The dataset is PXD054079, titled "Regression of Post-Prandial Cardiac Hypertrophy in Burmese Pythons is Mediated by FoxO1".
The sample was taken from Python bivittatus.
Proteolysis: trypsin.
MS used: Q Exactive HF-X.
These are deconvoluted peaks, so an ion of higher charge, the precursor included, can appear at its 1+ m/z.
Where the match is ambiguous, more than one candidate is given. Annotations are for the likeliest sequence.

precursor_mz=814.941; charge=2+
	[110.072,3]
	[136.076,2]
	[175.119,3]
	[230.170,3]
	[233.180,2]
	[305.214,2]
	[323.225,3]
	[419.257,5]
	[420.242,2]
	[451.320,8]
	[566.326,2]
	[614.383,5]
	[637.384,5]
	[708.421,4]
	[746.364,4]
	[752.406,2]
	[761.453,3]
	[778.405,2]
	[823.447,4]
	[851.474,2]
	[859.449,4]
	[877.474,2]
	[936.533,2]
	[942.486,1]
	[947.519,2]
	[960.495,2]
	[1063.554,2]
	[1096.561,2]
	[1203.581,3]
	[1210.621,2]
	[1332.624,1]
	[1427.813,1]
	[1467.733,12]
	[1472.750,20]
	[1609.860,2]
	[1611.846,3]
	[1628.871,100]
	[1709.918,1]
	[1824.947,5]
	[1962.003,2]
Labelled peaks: 175.12 y1, 305.21 cleaved tag, 419.26 b1, 566.33 b2, 752.41 b3, 778.41 y8, 851.47 b4, 877.47 y9, 1063.55 y10, 1210.62 y11, 1628.87 p
Peptide candidates:
1) [TMTpro]-NFWVSGLASSTR - fairly confident, 90%
Modifications: a TMTpro tag on the N-terminus
Molecular formula: C67[13C]7H114N18[15N]2O21
Calculated monoisotopic mass: 1627.8643 Da
Share of listed intensity explained: 53%
Cleavages seen: 5 of 11